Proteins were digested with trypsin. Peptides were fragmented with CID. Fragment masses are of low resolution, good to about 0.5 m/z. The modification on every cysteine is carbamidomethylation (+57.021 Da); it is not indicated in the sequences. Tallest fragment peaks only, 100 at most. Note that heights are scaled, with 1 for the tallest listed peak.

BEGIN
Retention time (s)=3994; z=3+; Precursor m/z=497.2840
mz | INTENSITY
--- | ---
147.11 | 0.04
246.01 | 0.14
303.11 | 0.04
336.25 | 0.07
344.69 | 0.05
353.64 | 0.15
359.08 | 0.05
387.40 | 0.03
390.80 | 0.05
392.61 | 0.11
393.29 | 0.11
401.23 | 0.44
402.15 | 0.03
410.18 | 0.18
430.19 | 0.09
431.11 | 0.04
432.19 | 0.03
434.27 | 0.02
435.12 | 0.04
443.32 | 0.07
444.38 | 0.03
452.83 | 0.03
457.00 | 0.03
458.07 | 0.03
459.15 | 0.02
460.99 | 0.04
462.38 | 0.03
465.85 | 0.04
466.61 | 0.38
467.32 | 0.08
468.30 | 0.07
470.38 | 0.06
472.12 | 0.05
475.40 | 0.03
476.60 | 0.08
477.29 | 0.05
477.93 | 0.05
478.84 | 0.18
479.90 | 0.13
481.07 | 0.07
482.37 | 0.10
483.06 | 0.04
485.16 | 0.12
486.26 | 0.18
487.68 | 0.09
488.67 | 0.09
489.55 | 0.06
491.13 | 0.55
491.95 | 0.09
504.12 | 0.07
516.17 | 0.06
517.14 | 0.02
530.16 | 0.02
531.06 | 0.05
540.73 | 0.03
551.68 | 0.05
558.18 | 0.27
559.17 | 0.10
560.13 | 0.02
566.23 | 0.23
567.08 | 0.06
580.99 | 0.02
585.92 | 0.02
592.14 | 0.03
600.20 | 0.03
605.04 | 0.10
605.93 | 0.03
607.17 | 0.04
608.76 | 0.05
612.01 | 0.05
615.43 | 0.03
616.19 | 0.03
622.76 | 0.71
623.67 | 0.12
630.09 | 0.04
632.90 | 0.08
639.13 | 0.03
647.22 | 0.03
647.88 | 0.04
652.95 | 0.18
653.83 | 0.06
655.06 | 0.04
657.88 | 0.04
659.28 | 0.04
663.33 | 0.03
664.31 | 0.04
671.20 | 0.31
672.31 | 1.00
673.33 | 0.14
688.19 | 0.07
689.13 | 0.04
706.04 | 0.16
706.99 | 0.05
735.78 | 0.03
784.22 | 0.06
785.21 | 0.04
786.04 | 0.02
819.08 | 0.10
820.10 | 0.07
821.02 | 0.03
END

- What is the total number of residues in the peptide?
  Number of residues: 13.

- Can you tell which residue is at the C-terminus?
  It is lysine (K).

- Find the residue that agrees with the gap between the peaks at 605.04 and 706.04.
  The separation is 101.00, consistent with threonine (T) at residue mass 101.05.

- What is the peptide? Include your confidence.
  RGEDFTLLQALVK
Confidence: 99%
Could also be: none found

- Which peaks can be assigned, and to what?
  246.01 -> y2, 359.08 -> y3, 430.19 -> y4, 558.18 -> y5, 671.20 -> y6, 392.61 -> y7++, 605.04 -> b5, 706.04 -> b6, 353.64 -> b6++, 819.08 -> b7, 410.18 -> b7++, 466.61 -> b8++, 566.23 -> b10++, 622.76 -> b11++, 672.31 -> b12++, 401.23 -> b7-H2O++, 491.13 -> p-H2O+++, 559.17 -> y5 M+1, 605.93 -> b5 M+1, 706.99 -> b6 M+1

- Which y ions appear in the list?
  y2, y3, y4, y5, y6 and y7.

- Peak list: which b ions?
  b5, b6, b7, b8, b10, b11 and b12.

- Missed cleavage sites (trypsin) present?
  1 missed, following R1.